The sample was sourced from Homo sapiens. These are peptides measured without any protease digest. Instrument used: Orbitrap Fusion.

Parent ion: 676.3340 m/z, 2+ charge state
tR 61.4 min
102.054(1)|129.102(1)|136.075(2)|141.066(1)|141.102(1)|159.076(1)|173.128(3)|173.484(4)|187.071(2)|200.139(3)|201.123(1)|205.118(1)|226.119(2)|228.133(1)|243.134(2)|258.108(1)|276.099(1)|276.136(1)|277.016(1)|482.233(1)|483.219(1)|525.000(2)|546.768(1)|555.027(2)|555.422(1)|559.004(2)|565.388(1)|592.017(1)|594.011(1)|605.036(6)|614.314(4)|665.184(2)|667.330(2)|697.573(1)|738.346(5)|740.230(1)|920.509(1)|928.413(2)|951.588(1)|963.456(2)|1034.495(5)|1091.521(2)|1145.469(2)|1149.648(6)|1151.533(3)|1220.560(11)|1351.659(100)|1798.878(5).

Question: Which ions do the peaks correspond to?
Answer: y7 (614.31); y11 (1151.53); b2 +SL (201.12); b6 (738.35); b9 +PGA (963.46); b9^2+ (482.23); b10 +A (1034.50); b11 +G (1091.52); b12 +E (1220.56); y2-18 (243.13); a2 (173.13); precursor-18^2+ (667.33); precursor (1351.66); Imm-E (102.05)

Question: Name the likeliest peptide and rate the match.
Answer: SLM[+15.9949]KDFPGAAGEI
Estimated probability: 99%